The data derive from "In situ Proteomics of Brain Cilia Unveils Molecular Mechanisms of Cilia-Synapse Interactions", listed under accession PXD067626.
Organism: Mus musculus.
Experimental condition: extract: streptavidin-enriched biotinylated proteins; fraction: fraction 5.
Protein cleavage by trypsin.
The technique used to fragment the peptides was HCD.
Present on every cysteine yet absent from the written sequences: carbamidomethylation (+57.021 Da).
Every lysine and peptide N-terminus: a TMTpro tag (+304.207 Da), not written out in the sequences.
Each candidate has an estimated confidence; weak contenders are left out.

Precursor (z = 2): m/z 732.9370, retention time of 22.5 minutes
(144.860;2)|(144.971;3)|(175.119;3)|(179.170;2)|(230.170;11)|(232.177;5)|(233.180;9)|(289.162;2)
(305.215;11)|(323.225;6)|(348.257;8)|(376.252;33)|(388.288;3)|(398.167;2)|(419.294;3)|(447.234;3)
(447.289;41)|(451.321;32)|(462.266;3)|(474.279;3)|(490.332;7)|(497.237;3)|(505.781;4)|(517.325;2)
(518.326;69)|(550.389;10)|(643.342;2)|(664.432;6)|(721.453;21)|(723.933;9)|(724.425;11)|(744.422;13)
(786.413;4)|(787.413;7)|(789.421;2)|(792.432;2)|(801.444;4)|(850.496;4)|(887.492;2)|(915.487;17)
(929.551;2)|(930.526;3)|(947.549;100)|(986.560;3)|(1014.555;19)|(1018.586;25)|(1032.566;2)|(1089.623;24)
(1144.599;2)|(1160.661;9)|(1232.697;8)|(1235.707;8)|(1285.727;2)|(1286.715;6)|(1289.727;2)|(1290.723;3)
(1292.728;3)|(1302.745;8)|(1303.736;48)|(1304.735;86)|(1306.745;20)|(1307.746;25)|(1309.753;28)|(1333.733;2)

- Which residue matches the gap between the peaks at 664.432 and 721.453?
  Observed 57.021, residue mass 57.021, matched to glycine (G).

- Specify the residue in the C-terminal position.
  The residue is lysine (K).

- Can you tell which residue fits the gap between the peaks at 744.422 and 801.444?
  Peak-to-peak difference 57.022; matches glycine (G), residue mass 57.021.

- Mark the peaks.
  451.321 y1
550.389 y2
664.432 y3
721.453 y4
850.496 y5
947.549 y6
474.279 y6++
1018.586 y7
1089.623 y8
376.252 b1
447.289 b2
518.326 b3
744.422 b5
801.444 b6
915.487 b7
1014.555 b8
930.526 y6-NH3
348.257 a1
419.294 a2
490.332 a3
887.492 a7
986.560 a8
723.933 precursor-H2O++
724.425 precursor-NH3++
398.167 internal-PEGN
497.237 internal-PEGNV
305.215 cleaved tag

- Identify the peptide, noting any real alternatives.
  AAAPEGNVK
Certainty: firm, 99%
Other candidates: none found

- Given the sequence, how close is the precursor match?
  The deviation from the calculated m/z of 732.9369 is +0.1 ppm.

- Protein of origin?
  Inositol 1,4,5-trisphosphate-gated calcium channel ITPR1 (Itpr1, P11881), residues 948 to 956.

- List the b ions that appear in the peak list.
  b1, b2, b3, b5, b6, b7 and b8.

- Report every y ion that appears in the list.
  y1, y2, y3, y4, y5, y6, y7 and y8.